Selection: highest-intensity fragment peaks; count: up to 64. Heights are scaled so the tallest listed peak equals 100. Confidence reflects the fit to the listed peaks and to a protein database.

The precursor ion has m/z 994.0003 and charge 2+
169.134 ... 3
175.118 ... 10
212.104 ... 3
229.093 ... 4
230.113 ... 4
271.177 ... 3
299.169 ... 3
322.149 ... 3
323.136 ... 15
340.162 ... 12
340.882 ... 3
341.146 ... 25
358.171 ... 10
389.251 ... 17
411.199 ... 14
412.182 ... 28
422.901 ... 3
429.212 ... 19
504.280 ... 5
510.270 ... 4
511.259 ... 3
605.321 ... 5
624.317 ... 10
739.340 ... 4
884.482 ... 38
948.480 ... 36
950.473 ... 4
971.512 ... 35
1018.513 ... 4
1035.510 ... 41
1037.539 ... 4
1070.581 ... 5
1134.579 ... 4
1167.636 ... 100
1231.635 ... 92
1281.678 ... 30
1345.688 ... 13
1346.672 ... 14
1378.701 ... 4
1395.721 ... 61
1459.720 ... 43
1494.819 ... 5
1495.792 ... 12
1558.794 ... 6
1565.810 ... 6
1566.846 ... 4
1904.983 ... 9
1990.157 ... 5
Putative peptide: QTQAVNNPVSPM[+15.9949]VTDTIR - high, 99%
Mods: oxidation on M12
Elemental formula: C82H139N25O30S
Mass error: +1.0 ppm
Matched intensity: 88%
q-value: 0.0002
Source protein: Microtubule-associated protein Jupiter isoform X1 (LOC113499691, A0A7E5W739)
Position in protein: 106-123
Organism: Trichoplusia ni
Measured neutral mass: 1985.986 Da
Order taken from the database: Q1-T2, P11-V13, T16-I17
Fragment matches:
  175.118 y1+
  212.104 b2-H2O+
  229.093 int NN
  230.113 b2+
  271.177 y2-NH3+
  299.169 int QAV
  340.162 b3-H2O+
  341.146 b3-NH3+
  358.171 b3+
  389.251 y3+
  411.199 b4-H2O+
  412.182 b4-NH3+
  429.212 b4+
  504.280 y4+
  510.270 b5-H2O+
  511.259 b5-NH3+
  605.321 y5+
  624.317 b6-H2O+
  739.340 b7-NH3+
  884.482 y8-CH4SO+
  948.480 y8+
  971.512 y9-CH4SO+
  1035.510 y9+
  1070.581 y10-CH4SO+
  1134.579 y10+
  1167.636 y11-CH4SO+
  1231.635 y11+
  1281.678 y12-CH4SO+
  1345.688 y12+
  1395.721 y13-CH4SO+
  1459.720 y13+
  1558.794 y14+

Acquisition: Species listed for the study: Spodoptera frugiperda and Trichoplusia ni. Sample conditions: strain: High Five; material: cells; extract: tryptic peptides, high pH reversed-phase prefractionated; method: MaxQuant Andromeda peak list, HCD FTMS. Cleaved with trypsin. Note that fragments of known charge are reported as if singly charged.